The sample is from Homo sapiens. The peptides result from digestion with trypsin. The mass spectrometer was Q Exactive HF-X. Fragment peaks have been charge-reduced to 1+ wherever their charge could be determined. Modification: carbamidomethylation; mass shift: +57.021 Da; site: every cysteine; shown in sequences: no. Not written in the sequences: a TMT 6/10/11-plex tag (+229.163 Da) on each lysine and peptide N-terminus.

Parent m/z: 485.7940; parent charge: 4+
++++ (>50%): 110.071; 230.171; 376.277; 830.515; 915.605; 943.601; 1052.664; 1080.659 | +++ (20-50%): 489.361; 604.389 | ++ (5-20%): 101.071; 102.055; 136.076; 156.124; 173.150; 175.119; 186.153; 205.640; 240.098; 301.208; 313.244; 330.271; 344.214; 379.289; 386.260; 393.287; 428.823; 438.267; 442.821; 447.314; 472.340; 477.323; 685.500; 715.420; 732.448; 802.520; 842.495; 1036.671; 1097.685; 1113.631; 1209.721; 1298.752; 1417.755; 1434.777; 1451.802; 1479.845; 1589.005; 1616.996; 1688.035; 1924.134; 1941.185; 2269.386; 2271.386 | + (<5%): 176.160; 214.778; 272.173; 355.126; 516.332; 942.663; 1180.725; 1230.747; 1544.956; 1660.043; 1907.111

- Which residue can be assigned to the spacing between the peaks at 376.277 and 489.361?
  The residue matching the gap of 113.084 is leucine or isoleucine (L/I), residue mass 113.084.

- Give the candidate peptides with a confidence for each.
  - NEKLHQQDIK, probability 99%

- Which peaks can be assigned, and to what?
  y_1 376.277
y_2 489.361
y_3 604.389
y_4 732.448
b_1 344.214
b_3 830.515
b_4 943.601
b_5 1080.659
b_8 1451.802
y_4-17 715.420
y_5-18 842.495
b_8-17 1434.777
a_3 802.520
a_4 915.605
a_5 1052.664
immonium Q 101.071
immonium E 102.055
immonium H 110.071
tag ion 230.171

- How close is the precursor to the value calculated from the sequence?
  Expected m/z 485.7938; deviation +0.5 ppm.

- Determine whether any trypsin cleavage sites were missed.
  1; cleavage was missed after K3.